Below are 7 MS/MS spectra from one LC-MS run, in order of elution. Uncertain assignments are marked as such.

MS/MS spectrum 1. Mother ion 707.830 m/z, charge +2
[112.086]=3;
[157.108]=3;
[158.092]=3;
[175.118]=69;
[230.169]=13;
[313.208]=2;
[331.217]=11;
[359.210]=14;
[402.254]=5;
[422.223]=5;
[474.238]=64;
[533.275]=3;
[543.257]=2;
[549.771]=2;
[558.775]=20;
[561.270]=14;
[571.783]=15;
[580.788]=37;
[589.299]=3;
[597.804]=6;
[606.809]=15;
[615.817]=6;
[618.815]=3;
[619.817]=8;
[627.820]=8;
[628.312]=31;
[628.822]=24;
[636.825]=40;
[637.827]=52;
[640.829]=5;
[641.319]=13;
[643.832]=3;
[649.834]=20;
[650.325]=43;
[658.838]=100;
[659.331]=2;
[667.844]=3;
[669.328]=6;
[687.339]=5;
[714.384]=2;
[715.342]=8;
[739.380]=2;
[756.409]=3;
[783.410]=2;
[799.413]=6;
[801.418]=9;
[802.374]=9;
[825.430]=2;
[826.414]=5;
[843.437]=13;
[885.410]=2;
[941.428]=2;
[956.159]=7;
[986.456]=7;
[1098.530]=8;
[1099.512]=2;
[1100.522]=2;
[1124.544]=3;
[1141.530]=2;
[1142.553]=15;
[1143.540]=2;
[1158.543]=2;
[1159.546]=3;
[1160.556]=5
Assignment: [+229.1629]-EDSPGSTT[+79.9663]RR, probability 0.65; else [+229.1629]-EDSPGST[+79.9663]TRR, probability 0.30
Localization is not certain.
From protein: RIB72 protein (CHLRE_02g091700v5, Q8LKK4)
Protein's organism: Chlamydomonas reinhardtii
Ions assigned, taking the likeliest candidate: imm(R-NH3) at 112.086 | y1-H2O at 157.108 | y1-NH3 at 158.092 | y1 at 175.118 | cleaved tag at 230.169 | y2-H2O at 313.208 | y2 at 331.217 | b1 at 359.210 | y8-H3PO4(2+) at 422.223 | b2 at 474.238 | a3 at 533.275 | b3-H2O at 543.257 | b3 at 561.270 | b9-H3PO4(2+) at 571.783 | p-H3PO4(2+) at 658.838 | b5 at 715.342 | y7-H3PO4 at 756.409 | b6 at 802.374 | y8-H3PO4 at 843.437 | b7-H2O at 885.410 | b8-H3PO4 at 986.456 | b9-H3PO4 at 1142.553

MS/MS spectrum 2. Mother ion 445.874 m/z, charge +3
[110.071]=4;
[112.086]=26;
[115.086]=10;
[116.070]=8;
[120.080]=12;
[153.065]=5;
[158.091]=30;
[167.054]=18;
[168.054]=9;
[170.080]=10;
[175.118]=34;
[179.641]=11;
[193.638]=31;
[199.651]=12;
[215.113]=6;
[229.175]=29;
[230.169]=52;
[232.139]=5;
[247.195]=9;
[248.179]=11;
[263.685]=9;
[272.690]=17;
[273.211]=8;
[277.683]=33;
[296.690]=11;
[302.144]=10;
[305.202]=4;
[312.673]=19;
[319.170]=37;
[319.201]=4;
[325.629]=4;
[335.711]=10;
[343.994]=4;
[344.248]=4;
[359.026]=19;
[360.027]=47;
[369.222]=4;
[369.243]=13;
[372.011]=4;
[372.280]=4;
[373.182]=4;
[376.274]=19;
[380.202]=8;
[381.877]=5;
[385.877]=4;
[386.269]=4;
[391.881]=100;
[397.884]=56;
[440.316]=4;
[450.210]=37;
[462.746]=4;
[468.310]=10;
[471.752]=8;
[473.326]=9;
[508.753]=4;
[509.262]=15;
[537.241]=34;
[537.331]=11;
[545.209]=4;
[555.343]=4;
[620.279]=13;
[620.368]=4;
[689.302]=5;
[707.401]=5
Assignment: [+229.1629]-RVS[+79.9663]M[+15.9949]SMSGR, probability 0.99
Molecular formula: C46[13C]4H92N16[15N]O19PS2
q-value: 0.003
From protein: SAM domain-containing protein (CHLRE_01g004550v5, A0A2K3E531)
Protein's organism: Chlamydomonas reinhardtii
Ions assigned: imm(R-NH3) at 112.086 | y1-NH3 at 158.091 | y1 at 175.118 | b1(2+) at 193.638 | y2-NH3 at 215.113 | cleaved tag at 230.169 | y2 at 232.139 | b3-H3PO4(2+) at 277.683 | y3-NH3 at 302.144 | y3 at 319.170 | b1 at 386.269 | y4 at 450.210 | b2-NH3 at 468.310 | y5 at 537.241 | y6-CH4SO at 620.279

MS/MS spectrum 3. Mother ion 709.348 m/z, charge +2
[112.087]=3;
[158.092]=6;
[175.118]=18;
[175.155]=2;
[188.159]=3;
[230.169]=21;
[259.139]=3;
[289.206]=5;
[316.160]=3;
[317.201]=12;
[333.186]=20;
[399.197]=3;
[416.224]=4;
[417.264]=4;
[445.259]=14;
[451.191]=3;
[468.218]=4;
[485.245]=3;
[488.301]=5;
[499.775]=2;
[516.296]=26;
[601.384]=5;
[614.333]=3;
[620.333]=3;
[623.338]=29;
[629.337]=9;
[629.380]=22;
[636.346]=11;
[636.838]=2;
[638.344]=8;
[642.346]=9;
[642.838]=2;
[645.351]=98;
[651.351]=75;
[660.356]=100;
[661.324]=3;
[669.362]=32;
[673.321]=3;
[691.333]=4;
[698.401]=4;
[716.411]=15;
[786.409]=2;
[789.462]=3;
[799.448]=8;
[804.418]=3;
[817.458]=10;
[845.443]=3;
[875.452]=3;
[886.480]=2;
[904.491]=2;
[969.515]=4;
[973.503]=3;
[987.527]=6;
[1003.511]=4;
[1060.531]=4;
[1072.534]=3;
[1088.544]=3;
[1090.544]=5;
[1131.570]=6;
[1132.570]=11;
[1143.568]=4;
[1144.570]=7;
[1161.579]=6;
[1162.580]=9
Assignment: [+229.1629]-SQAISTST[+79.9663]GTR, probability 0.95
Molecular formula: C51[13C]4H98N16[15N]O24P
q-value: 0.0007
From protein: Protein Flattop homolog (CFAP126, A8IVJ1)
Protein's organism: Chlamydomonas reinhardtii
Ions assigned: imm(R-NH3) at 112.087 | y1-NH3 at 158.092 | y1 at 175.118 | cleaved tag at 230.169 | y2-NH3 at 259.139 | a1 at 289.206 | y3-NH3 at 316.160 | b1 at 317.201 | y3 at 333.186 | y4-H3PO4 at 416.224 | a2 at 417.264 | b2 at 445.259 | a3 at 488.301 | b3 at 516.296 | a4 at 601.384 | b4 at 629.380 | p-H3PO4(2+) at 660.356 | y7-H3PO4 at 691.333 | b5-H2O at 698.401 | b5 at 716.411 | a6 at 789.462 | b6-H2O at 799.448 | y8-H3PO4 at 804.418 | b6 at 817.458 | y9-H3PO4 at 875.452 | b7-H2O at 886.480 | b7 at 904.491 | b8-H3PO4 at 987.527 | y10-H3PO4 at 1003.511

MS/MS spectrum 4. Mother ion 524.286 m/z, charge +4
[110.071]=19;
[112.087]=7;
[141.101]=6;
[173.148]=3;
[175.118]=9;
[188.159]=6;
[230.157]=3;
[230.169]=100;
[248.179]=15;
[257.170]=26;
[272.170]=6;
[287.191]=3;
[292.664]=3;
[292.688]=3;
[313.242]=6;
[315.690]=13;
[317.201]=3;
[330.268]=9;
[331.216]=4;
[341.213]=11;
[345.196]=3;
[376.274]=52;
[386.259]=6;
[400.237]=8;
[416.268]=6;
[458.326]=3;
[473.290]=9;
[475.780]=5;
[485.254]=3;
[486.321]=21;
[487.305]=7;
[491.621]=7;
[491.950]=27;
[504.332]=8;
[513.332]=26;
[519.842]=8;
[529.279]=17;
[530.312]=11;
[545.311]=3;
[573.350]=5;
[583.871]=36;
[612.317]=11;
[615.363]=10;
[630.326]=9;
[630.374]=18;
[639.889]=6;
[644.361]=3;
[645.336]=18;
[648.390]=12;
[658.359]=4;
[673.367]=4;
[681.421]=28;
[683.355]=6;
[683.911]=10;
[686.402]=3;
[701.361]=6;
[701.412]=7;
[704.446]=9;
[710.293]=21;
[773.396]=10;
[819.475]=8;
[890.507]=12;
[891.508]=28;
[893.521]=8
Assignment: [+229.1629]-TS[+79.9663]ETAEGAK[+229.1629]PAHK[+229.1629], probability 0.95
Molecular formula: C79[13C]12H152N20[15N]3O30P
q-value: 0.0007
From protein: Uncharacterized protein (CHLRE_15g639100v5, A0A2K3CWR1)
Protein's organism: Chlamydomonas reinhardtii
Ions assigned: imm(H) at 110.071 | cleaved tag at 230.169 | y2(2+) at 257.170 | y3(2+) at 292.688 | b1 at 331.216 | y4(2+) at 341.213 | y1 at 376.274 | b2-H3PO4 at 400.237 | GAK[+229.1629] internal at 486.321 | y2 at 513.332 | y5(2+) at 519.842 | b3-H3PO4 at 529.279 | y7(2+) at 583.871 | EGAK[+229.1629] internal at 615.363 | b4-H3PO4 at 630.326 | y8(2+) at 648.390 | b9-H3PO4(2+) at 658.359 | y4 at 681.421 | y9(2+) at 683.911 | b5-H3PO4 at 701.361 | b4-H2O at 710.293

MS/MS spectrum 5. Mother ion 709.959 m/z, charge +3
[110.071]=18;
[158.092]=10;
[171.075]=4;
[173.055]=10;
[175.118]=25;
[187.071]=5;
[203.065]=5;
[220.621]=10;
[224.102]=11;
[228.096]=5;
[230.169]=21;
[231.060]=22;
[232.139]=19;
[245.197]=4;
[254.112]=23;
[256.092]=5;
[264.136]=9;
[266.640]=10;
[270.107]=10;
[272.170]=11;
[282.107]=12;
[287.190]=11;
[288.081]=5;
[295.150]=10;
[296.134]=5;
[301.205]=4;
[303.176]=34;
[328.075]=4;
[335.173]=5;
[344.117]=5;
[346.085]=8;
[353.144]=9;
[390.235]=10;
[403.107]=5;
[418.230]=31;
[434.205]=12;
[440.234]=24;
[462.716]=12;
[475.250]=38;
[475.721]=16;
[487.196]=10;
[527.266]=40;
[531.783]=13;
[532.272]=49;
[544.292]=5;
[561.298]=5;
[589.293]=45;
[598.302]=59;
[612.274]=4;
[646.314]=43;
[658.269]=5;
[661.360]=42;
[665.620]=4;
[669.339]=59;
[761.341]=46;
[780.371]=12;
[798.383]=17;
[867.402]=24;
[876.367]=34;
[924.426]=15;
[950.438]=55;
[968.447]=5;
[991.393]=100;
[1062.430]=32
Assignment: [+229.1629]-GMGGGGDDDATS[+79.9663]EAASHAGR, probability 0.99
Molecular formula: C76[13C]4H128N26[15N]O37PS
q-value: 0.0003
From protein: Dynein axonemal intermediate chain 4 (BOP5, Q5XPS1)
Protein's organism: Chlamydomonas reinhardtii
Ions assigned: imm(H) at 110.071 | y1-NH3 at 158.092 | GD internal at 173.055 | y1 at 175.118 | DA internal at 187.071 | DD-CO internal at 203.065 | y4(2+) at 220.621 | cleaved tag at 230.169 | DD internal at 231.060 | y2 at 232.139 | y5(2+) at 264.136 | b1 at 287.190 | GDD internal at 288.081 | ASH internal at 296.134 | y3 at 303.176 | y7(2+) at 335.173 | DDD internal at 346.085 | a2 at 390.235 | GDDD internal at 403.107 | b2 at 418.230 | y9-H3PO4(2+) at 434.205 | y4 at 440.234 | b3 at 475.250 | y5 at 527.266 | b4 at 532.272 | a5 at 561.298 | b5 at 589.293 | y6 at 598.302 | b6 at 646.314 | y7 at 669.339 | b7 at 761.341 | y8-H2O at 780.371 | y8 at 798.383 | y9-H3PO4 at 867.402 | b8 at 876.367 | y10-H3PO4 at 968.447 | b9 at 991.393 | b10 at 1062.430

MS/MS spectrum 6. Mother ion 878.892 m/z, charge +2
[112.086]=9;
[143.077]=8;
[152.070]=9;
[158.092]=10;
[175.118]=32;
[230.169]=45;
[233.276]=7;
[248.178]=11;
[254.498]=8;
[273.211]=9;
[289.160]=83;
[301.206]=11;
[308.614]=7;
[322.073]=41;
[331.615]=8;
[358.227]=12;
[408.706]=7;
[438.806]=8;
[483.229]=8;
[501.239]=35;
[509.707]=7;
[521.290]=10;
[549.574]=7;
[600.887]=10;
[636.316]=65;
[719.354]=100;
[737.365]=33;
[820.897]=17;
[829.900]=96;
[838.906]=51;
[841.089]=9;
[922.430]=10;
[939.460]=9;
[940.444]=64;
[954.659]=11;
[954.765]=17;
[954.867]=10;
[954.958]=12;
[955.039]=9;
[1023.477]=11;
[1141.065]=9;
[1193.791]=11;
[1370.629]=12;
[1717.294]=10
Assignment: [+229.1629]-AGYDT[+79.9663]PPSGTPDGGR, probability 0.60; else [+229.1629]-AGYDTPPSGT[+79.9663]PDGGR, probability 0.30; else [+229.1629]-AGYDTPPS[+79.9663]GTPDGGR, probability 0.05
Localization is not certain.
From protein: CCDC113/CCDC96 coiled-coil domain-containing protein (CHLRE_03g160050v5, A0A2K3DWC0)
Protein's organism: Chlamydomonas reinhardtii
Ions assigned, taking the likeliest candidate: imm(R-NH3) at 112.086 | y1-NH3 at 158.092 | y1 at 175.118 | cleaved tag at 230.169 | a1 at 273.211 | y3 at 289.160 | b1 at 301.206 | b2 at 358.227 | y5-H2O at 483.229 | y5 at 501.239 | b3 at 521.290 | b4 at 636.316 | b5-H3PO4 at 719.354 | p-H3PO4(2+) at 829.900 | y10-H2O at 922.430 | y10 at 940.444 | y11-H3PO4 at 1023.477 | b12-H3PO4 at 1370.629

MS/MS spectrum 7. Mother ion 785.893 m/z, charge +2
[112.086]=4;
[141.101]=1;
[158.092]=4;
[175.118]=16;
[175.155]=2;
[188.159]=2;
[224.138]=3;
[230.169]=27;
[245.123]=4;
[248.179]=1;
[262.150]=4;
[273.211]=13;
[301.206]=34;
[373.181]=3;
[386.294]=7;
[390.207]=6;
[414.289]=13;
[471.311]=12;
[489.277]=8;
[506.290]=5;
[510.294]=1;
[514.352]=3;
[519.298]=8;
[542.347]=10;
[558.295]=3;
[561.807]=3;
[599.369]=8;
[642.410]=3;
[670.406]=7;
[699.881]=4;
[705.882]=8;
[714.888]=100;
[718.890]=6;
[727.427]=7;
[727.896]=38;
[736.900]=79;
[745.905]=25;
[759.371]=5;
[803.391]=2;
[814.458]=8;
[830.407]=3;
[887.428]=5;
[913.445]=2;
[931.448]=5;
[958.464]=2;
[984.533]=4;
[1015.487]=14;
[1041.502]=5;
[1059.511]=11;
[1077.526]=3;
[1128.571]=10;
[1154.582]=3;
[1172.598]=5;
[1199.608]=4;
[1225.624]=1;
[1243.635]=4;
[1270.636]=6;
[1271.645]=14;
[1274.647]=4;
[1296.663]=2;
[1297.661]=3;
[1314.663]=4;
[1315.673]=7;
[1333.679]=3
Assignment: [+229.1629]-AIGAGAGSTS[+79.9663]VGASR, probability 0.90; else [+229.1629]-AIGAGAGST[+79.9663]SVGASR, probability 0.10
Localization is not certain.
Molecular formula: C58[13C]4H109N19[15N]O25P
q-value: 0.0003
From protein: RING-type domain-containing protein (CHLRE_03g158400v5, A0A2K3DW76)
Protein's organism: Chlamydomonas reinhardtii
Ions assigned, taking the likeliest candidate: imm(R-NH3) at 112.086 | y1-NH3 at 158.092 | y1 at 175.118 | cleaved tag at 230.169 | y2-NH3 at 245.123 | y2 at 262.150 | a1 at 273.211 | b1 at 301.206 | y4-NH3 at 373.181 | a2 at 386.294 | y4 at 390.207 | b2 at 414.289 | b3 at 471.311 | y5 at 489.277 | a4 at 514.352 | b4 at 542.347 | y6-H3PO4 at 558.295 | b5 at 599.369 | a6 at 642.410 | b6 at 670.406 | b7 at 727.427 | p-H3PO4(2+) at 736.900 | y9-H3PO4 at 803.391 | b8 at 814.458 | y11-H3PO4 at 931.448 | b10-H3PO4 at 984.533 | y13-H3PO4 at 1059.511 | y14-H3PO4 at 1172.598

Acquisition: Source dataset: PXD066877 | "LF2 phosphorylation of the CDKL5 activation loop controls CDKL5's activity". Sample origin: Chlamydomonas reinhardtii. Sample details: method: TMT 6-plex, Q Exactive Plus. Proteins were digested with trypsin. Peptides were fragmented with HCD.